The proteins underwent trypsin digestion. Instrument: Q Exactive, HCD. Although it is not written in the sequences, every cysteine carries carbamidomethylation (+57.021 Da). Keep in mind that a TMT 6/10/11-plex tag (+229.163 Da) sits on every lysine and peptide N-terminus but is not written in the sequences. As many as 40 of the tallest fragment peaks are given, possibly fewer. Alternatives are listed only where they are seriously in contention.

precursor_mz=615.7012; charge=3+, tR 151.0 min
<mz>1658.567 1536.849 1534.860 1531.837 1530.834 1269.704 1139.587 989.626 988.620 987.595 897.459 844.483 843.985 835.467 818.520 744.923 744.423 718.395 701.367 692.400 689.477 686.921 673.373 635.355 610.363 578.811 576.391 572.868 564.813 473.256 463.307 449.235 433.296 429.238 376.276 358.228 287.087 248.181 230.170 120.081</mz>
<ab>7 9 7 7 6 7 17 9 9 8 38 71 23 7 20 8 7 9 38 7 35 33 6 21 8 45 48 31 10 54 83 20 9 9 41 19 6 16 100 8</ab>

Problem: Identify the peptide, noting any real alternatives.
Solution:
1. QDLDRGLELISK [very high]

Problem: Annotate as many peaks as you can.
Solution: {"230.170": "whole tag", "358.228": "b1", "376.276": "y1", "429.238": "b5++", "449.235": "b6-NH3++", "463.307": "y2", "473.256": "b2", "572.868": "y8++", "576.391": "y3", "578.811": "b8++", "635.355": "b9++", "673.373": "a4", "686.921": "y10++", "689.477": "y4", "701.367": "b4", "818.520": "y5", "897.459": "b6-NH3", "988.620": "y7", "989.626": "y7 isotope", "1139.587": "b8-NH3", "1269.704": "b9"}